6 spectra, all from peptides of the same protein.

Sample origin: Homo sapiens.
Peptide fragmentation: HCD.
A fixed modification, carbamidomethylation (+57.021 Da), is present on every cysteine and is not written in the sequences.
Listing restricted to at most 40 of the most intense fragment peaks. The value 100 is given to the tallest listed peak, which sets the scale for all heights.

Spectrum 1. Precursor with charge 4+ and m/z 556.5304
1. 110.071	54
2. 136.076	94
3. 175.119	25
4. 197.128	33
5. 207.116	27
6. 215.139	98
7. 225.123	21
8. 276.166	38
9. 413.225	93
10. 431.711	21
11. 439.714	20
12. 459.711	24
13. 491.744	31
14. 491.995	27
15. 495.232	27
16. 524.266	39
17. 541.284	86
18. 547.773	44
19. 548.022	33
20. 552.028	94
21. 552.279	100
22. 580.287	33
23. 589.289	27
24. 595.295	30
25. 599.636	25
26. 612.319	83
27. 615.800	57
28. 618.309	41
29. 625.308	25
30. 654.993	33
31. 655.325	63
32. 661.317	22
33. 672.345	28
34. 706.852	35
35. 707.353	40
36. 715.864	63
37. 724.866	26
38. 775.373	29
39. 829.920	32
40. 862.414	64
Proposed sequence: ELQGHNDRVQALSYAQHTR
Conf.: confident, 99%
Annotation:
y1 175.119
y2 276.166
y3 413.225
y3^2+ 207.116
y4 541.284
y5 612.319
y7 862.414
y7^2+ 431.711
y14^2+ 829.920
y16^3+ 618.309
y18^4+ 524.266
b10^2+ 589.289
b13^2+ 724.866
y5-NH3 595.295
b2-H2O 225.123
b10-H2O^2+ 580.287
b11-H2O^2+ 615.800
b12-H2O^2+ 672.345
b13-H2O^2+ 715.864
a2 215.139
prec-H2O^4+ 552.028
prec-NH3^4+ 552.279
imm. H 110.071
imm. Y 136.076

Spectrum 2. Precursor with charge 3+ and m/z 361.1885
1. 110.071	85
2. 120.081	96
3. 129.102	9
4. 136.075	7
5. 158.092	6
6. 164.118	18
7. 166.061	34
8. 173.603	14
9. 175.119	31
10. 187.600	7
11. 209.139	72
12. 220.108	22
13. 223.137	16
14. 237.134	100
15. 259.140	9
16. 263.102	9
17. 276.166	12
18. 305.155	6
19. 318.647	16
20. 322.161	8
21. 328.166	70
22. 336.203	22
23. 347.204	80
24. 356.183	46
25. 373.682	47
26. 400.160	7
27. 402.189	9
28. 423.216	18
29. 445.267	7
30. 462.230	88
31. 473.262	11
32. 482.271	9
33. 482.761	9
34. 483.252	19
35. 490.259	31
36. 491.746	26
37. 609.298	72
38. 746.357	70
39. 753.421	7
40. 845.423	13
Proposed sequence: VHVHFDATR
Conf.: confident, 99%
Annotation:
y1 175.119
y2 276.166
y3 347.204
y4 462.230
y5 609.298
y5^2+ 305.155
y6 746.357
y6^2+ 373.682
y7 845.423
y7^2+ 423.216
y8^2+ 491.746
y8^3+ 328.166
b2 237.134
b3 336.203
b4 473.262
y1-NH3 158.092
y2-NH3 259.140
a2 209.139
a4 445.267
internal-FD 263.102
internal-HFD 400.160
imm. H 110.071
imm. F 120.081

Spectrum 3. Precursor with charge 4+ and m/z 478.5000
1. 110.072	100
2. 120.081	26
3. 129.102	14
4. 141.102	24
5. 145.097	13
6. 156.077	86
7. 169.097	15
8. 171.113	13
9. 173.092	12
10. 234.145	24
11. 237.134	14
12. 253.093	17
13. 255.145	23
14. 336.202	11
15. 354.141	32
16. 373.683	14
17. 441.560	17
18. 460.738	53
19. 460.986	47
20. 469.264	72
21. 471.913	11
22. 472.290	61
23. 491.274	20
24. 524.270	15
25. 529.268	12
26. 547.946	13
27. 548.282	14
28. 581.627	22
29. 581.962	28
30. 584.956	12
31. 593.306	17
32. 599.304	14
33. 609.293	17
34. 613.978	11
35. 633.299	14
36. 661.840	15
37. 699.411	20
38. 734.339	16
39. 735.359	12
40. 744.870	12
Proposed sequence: APTATFHDSKHNIVHVH
Conf.: probable, 90%
Annotation:
y1 156.077
y2 255.145
y4 491.274
y10^2+ 593.306
y11^2+ 661.840
y11^3+ 441.560
y13^3+ 524.270
y14^3+ 547.946
y15^3+ 581.627
y16^3+ 613.978
y16^4+ 460.738
b2 169.097
y2-H2O 237.134
a2 141.102
internal-TA-CO 145.097
internal-TA 173.092
internal-HD 253.093
internal-VHV 336.202
imm. H 110.072
imm. F 120.081
y16^4+ 13C 460.986
y14^3+ 13C 548.282
y15^3+ 13C 581.962

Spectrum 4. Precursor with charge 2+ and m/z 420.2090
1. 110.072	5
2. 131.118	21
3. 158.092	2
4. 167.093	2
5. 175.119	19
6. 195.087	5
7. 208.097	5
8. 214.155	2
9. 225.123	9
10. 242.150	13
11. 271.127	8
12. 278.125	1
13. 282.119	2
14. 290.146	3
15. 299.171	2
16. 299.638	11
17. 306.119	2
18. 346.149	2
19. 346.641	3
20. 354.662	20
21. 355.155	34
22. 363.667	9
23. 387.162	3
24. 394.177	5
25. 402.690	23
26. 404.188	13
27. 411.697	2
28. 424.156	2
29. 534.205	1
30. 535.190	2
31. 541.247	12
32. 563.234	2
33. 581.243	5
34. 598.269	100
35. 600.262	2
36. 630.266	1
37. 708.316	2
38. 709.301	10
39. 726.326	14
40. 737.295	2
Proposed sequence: LQGHNDR
Conf.: confident, 99%
Annotation:
y1 175.119
y2 290.146
y3 404.188
y4 541.247
y4^2+ 271.127
y5 598.269
y5^2+ 299.638
y6 726.326
y6^2+ 363.667
b2 242.150
b3 299.171
y1-NH3 158.092
y3-NH3 387.162
y5-NH3 581.243
y6-H2O 708.316
y6-NH3 709.301
y6-H2O^2+ 354.662
y6-NH3^2+ 355.155
b2-NH3 225.123
a2 214.155
prec-NH3^2+ 411.697
internal-GH-CO 167.093
internal-GH 195.087
internal-GHND 424.156
imm. H 110.072

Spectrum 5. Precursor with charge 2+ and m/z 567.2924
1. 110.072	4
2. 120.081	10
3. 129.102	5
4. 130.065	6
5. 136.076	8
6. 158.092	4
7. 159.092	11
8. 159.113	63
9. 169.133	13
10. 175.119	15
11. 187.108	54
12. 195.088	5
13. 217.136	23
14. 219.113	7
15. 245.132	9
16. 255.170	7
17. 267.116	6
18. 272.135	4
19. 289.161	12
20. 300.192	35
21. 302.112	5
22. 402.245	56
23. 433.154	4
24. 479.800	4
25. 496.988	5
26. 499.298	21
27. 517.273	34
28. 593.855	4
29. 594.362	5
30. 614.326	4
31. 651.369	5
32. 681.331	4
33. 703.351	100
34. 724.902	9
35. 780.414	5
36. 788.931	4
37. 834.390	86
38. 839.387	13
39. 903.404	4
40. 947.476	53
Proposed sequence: SVIMWDIGGR
Conf.: confident, 99%
Annotation:
y1 175.119
y3 289.161
y4 402.245
y5 517.273
y6 703.351
y7 834.390
y8 947.476
b2 187.108
b3 300.192
y1-NH3 158.092
y3-NH3 272.135
a2 159.113
internal-IM-CO 217.136
internal-IM 245.132
internal-WD 302.112
internal-MWD 433.154
imm. W 159.092

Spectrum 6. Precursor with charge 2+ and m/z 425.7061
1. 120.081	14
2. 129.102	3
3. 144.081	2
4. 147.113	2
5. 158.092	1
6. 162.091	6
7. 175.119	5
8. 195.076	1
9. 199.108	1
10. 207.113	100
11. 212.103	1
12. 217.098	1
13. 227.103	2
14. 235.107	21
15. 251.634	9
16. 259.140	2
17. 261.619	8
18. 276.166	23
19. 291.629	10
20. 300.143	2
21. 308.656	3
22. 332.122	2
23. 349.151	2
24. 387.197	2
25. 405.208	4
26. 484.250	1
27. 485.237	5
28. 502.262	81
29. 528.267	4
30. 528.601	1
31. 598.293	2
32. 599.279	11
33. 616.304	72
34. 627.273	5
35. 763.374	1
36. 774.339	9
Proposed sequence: SFNPETR
Conf.: confident, 99%
Annotation:
y1 175.119
y2 276.166
y3 405.208
y4 502.262
y4^2+ 251.634
y5 616.304
y5^2+ 308.656
y6 763.374
b2 235.107
b3 349.151
y1-NH3 158.092
y2-NH3 259.140
y3-H2O 387.197
y4-H2O 484.250
y4-NH3 485.237
y5-H2O 598.293
y5-NH3 599.279
y5-NH3^2+ 300.143
b2-H2O 217.098
b3-NH3 332.122
a2 207.113
internal-PE-CO 199.108
internal-NP 212.103
internal-PE 227.103
imm. F 120.081

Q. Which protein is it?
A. WD repeat and FYVE domain-containing protein 2 (WDFY2, Q96P53).

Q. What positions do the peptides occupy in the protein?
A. SFNPETR (75-81), SVIMWDIGGR (222-231), ELQGHNDRVQALSYAQHTR (237-255), LQGHNDR (238-244), APTATFHDSKHNIVHVH (357-373), VHVHFDATR (370-378).

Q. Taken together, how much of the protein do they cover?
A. Out of 400 residues, 58; that is 14%.